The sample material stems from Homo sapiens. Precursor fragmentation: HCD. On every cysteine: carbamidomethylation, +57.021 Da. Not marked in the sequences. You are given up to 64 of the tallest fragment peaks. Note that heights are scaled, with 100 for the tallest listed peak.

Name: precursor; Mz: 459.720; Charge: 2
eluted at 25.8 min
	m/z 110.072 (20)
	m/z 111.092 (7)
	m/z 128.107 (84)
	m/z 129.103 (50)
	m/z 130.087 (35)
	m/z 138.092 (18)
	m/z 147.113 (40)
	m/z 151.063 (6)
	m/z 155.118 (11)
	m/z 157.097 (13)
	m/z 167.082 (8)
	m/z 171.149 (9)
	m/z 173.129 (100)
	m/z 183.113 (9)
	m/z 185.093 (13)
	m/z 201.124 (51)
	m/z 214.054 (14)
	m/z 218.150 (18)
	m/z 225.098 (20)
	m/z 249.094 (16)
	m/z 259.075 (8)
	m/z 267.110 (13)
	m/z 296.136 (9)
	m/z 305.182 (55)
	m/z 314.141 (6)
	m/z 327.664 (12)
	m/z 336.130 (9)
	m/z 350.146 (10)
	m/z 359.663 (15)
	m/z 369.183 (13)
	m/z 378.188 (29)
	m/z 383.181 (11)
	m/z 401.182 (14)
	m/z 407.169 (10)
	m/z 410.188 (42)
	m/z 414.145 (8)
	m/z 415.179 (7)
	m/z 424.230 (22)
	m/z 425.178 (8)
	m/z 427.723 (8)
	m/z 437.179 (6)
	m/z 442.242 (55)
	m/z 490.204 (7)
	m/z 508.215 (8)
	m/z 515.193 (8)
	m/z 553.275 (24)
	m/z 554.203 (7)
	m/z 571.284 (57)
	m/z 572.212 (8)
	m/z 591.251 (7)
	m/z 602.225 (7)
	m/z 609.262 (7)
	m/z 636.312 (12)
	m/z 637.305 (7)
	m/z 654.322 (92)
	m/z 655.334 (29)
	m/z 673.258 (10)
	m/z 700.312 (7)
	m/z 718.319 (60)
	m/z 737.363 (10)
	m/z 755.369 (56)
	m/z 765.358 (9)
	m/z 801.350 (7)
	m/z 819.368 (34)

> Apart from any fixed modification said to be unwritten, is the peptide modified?
Modified: yes (oxidation on M3).

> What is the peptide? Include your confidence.
VTM(+15.99)EHSAK (very strong)

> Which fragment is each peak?
- a(2), 173.129
- y(6)-CH4SO, 654.322
- y(6), 718.319
- y(5), 571.284
- y(7)-CH4SO, 755.369
- y(3), 305.182
- y(4), 442.242
- b(2), 201.124
- y(1)-H2O, 129.103
- y(7)^2, 410.188
- y(1), 147.113
- y(1)-NH3, 130.087
- y(7), 819.368
- y(7)-CH4SO^2, 378.188
- y(5)-H2O, 553.275
- y(4)-H2O, 424.230
- HS internal, 225.098
- imm(H), 110.072
- y(2), 218.150
- y(6)^2, 359.663
- y(7)-H2O^2, 401.182
- EH internal, 267.110
- y(6)-CH4SO^2, 327.664
- b(2)-H2O, 183.113
- HSA internal, 296.136
- M(+15.99)EH internal, 414.145
- p-CH4SO^2, 427.723
- TM(+15.99)EH internal, 515.193
- EHSA internal, 425.178
- y(6)-H2O, 700.312
- y(7)-H2O, 801.350

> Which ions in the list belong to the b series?
b2.

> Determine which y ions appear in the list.
y1, y2, y3, y4, y5, y6 and y7.

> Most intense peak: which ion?
m/z 173.129 is assigned as a(2), that is, the first 2 residues (VT), charge 1+, minus CO.

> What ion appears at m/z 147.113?
m/z 147.113 is due to y(1), that is, the last residue (K), charge 1+.